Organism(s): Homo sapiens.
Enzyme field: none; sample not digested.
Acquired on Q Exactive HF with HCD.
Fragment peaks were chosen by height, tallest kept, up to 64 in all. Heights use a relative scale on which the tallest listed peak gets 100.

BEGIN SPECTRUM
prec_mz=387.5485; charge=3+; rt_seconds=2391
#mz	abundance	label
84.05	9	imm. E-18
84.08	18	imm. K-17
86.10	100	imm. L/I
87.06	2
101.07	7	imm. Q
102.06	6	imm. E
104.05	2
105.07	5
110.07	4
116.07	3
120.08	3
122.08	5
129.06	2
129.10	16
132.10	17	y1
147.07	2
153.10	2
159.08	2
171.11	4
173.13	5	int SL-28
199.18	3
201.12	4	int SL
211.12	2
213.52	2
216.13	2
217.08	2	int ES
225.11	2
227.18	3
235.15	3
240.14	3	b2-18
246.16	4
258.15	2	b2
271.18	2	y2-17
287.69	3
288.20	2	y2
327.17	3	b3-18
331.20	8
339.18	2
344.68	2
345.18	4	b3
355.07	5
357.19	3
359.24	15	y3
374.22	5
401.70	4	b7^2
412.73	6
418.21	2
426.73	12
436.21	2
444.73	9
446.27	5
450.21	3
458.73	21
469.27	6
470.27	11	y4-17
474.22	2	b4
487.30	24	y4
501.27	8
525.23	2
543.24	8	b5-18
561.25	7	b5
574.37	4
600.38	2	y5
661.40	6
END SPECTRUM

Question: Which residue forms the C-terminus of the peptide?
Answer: Leucine or isoleucine, L/I.

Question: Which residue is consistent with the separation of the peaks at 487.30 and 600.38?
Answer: That is a gap of 113.08, so it matches leucine or isoleucine (L/I) (residue mass 113.08).

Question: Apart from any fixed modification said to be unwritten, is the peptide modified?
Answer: No.

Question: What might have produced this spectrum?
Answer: KESESLQARL
Chance of being right: 99%

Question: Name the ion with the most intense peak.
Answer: Ion imm. L/I is the peak at m/z 86.10: the immonium ion of leucine or isoleucine.